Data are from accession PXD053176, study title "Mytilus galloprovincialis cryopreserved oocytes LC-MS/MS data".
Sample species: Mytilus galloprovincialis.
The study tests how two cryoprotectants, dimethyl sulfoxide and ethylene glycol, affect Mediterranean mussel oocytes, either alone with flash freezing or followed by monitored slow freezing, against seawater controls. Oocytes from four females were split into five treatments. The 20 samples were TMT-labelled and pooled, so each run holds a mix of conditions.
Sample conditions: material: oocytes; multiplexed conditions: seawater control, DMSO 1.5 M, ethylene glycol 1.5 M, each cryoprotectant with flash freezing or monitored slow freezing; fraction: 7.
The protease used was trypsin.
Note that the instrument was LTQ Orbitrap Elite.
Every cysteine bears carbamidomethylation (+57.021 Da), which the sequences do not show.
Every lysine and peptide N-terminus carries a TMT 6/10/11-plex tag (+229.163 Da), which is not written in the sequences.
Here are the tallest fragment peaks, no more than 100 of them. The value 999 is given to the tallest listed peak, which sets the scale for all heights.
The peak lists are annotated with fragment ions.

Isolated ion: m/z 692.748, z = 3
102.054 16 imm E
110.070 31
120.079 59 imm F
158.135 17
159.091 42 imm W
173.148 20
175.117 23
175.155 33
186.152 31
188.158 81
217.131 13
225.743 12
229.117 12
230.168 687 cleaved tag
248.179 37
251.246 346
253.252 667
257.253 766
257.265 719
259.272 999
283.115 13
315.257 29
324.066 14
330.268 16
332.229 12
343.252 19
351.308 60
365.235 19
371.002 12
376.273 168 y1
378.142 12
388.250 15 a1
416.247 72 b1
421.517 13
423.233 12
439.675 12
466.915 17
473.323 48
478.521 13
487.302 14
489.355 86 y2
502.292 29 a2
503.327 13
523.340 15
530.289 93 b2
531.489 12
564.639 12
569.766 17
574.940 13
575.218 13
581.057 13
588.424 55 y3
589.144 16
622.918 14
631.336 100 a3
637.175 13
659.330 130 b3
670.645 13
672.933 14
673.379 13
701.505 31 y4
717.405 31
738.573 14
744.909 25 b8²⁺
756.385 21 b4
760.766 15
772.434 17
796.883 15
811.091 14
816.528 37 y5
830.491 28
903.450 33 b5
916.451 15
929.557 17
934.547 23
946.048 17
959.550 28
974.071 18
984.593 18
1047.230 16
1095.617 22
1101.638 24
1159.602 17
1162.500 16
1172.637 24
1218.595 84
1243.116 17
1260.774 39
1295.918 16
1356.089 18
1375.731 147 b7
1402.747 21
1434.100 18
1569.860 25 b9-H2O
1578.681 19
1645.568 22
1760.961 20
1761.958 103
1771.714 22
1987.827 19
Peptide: WNEPFKDLVIK
Probability: 0.99
Molecular formula: C91[13C]12H161N18[15N]3O23
Matched intensity: 27%
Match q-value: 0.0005
Protein match: E3 UFM1-protein ligase 1-like N-terminal domain-containing protein (MGAL_10B083508, A0A8B6DA50)
Residues: 368-378
Protein's organism: Mytilus galloprovincialis
Neutral mass: 2075.222 Da